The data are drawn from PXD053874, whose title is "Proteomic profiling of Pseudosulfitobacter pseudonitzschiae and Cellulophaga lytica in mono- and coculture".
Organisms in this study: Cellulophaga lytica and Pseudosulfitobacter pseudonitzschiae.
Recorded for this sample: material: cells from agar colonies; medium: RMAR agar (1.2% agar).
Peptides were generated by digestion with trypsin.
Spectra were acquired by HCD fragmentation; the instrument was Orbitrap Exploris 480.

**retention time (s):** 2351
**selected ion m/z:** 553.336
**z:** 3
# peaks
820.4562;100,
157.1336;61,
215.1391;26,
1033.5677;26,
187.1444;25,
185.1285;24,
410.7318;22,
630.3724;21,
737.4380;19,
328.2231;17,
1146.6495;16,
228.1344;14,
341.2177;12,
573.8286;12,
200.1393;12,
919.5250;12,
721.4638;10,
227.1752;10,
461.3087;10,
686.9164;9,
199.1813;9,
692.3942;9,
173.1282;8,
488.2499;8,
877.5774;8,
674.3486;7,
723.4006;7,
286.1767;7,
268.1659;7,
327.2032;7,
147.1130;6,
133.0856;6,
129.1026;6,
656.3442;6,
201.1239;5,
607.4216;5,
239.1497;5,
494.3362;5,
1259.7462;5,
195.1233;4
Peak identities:
147.1130 y1 +K
461.3087 y4 +KSV
723.4006 y6 +FD
820.4562 y7 +P
410.7318 y7 2+
919.5250 y8 +V
1033.5677 y9 +N
1146.6495 y10 +L
573.8286 y10 2+
1259.7462 y11 +L
630.3724 y11 2+
686.9164 y12 2+ +L
737.4380 y13 2+ +T
185.1285 b2 +AL
286.1767 b3 +T
129.1026 y1-H2O
268.1659 b3-H2O
494.3362 b5-H2O
607.4216 b6-H2O
721.4638 b7-H2O
157.1336 a2
187.1444 internal LT-CO
199.1813 internal LL-CO
200.1393 internal LN-CO
215.1391 internal LT
227.1752 internal LL
228.1344 internal LN
327.2032 internal LNV
328.2231 internal LTL
341.2177 internal LLN
488.2499 internal PFDK
674.3486 internal PFDKSV
What it could be:
1. ALTLLLNVPFDKSVK: 0.99
Modified residues: none | Explained intensity: 91% | Precursor neutral mass: 1656.986 Da